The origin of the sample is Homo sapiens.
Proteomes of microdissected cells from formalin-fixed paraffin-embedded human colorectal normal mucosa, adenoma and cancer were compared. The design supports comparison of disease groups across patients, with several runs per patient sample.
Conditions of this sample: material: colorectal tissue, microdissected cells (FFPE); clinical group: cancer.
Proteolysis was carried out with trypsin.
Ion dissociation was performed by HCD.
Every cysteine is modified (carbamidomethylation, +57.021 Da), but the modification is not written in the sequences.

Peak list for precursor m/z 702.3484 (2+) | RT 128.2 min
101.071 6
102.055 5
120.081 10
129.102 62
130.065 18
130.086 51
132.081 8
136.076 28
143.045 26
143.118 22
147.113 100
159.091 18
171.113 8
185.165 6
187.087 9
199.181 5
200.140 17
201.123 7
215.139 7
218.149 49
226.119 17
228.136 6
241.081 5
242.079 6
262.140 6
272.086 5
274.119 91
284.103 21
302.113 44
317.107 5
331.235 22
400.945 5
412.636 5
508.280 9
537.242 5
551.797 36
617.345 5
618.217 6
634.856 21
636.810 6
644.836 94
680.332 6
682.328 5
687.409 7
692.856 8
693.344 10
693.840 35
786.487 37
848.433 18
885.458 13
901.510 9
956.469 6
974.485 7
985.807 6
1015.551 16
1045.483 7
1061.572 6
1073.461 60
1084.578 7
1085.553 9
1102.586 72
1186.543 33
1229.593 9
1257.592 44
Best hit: DWSNDVRAELAK (secure)
Modifications: none; Chemical formula: C60H94N18O21; Theoretical neutral mass: 1402.6841 Da; Mass error: -1.3 ppm; Explained intensity: 75%; Taxon: Homo sapiens; Stretches of unproven order: R7-E9
Ions assigned: 102.055 (immonium E), 129.102 (y1-H2O), 130.086 (y1-NH3), 147.113 (y1), 159.091 (immonium W), 200.140 (y2-H2O), 201.123 (y2-NH3), 218.149 (y2), 274.119 (a2), 284.103 (b2-H2O), 302.113 (b2), 317.107 (int(SND)), 331.235 (y3), 508.280 (y9++), 537.242 (b9++), 551.797 (y10++), 618.217 (b5), 644.836 (y11++), 687.409 (y6), 693.344 (precursor-H2O++), 693.840 (precursor-NH3++), 786.487 (y7), 901.510 (y8), 1015.551 (y9), 1073.461 (b9), 1084.578 (y10-H2O), 1085.553 (y10-NH3), 1102.586 (y10), 1186.543 (b10), 1229.593 (a11), 1257.592 (b11)